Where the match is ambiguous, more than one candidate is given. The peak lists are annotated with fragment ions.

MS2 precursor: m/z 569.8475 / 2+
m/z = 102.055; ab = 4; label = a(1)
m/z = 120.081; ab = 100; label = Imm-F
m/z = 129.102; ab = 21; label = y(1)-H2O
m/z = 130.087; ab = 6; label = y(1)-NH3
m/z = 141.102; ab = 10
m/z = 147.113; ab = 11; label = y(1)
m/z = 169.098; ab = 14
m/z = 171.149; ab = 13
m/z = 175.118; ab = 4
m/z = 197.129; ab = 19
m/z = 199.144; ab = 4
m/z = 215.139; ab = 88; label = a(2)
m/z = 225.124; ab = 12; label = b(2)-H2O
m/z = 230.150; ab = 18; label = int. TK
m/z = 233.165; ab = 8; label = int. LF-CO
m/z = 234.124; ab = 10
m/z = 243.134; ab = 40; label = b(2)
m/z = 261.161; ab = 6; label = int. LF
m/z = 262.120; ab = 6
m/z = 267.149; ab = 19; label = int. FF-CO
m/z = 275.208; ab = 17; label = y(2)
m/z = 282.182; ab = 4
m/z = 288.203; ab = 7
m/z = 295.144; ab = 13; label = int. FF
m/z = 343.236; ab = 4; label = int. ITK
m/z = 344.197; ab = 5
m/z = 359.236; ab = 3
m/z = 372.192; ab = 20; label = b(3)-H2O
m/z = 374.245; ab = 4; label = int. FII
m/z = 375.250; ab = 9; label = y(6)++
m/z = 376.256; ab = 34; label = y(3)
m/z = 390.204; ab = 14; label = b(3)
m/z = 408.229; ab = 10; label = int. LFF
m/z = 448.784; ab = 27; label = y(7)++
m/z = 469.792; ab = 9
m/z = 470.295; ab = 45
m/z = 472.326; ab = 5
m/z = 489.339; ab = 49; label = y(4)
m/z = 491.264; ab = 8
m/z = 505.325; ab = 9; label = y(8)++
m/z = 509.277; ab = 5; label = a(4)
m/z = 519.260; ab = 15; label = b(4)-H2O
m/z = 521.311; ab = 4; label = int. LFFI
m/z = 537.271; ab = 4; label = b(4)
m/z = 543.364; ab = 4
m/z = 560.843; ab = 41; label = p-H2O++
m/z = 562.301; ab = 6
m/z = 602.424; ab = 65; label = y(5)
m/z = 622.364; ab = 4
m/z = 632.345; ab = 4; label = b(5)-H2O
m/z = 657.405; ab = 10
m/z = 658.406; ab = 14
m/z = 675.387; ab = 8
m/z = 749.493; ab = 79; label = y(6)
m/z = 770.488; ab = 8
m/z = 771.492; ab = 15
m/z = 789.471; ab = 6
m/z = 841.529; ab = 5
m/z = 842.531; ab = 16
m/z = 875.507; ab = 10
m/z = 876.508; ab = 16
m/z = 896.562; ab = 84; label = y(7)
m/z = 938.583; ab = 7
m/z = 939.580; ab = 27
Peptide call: ELFFIITKK (high, 99%)
Precursor mass error: +0.6 ppm
Intensity explained: 72%
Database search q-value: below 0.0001
Organism: Cellulophaga lytica
Precursor neutral mass: 1137.680 Da
Apparently also in the isolation window: VVPALNAIALR, charge 2, m/z 568.86; its peaks: y(1) at 175.118, b(2) at 199.144, y(2) at 288.203, y(4) at 472.326, y(5) at 543.364, y(6) at 657.405, y(7) at 770.488, y(8) at 841.529, y(9) at 938.583

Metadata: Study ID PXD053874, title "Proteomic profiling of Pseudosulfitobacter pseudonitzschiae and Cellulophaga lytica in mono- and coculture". Organisms in this study: Cellulophaga lytica and Pseudosulfitobacter pseudonitzschiae. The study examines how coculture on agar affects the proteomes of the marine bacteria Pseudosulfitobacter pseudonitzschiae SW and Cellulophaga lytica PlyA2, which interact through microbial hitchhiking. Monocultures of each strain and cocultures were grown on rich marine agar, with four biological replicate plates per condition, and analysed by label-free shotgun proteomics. The sample: material: cells from agar colonies; medium: RMAR agar (1.2% agar). The digestion used trypsin. Acquisition details: instrument Orbitrap Exploris 480, fragmentation HCD.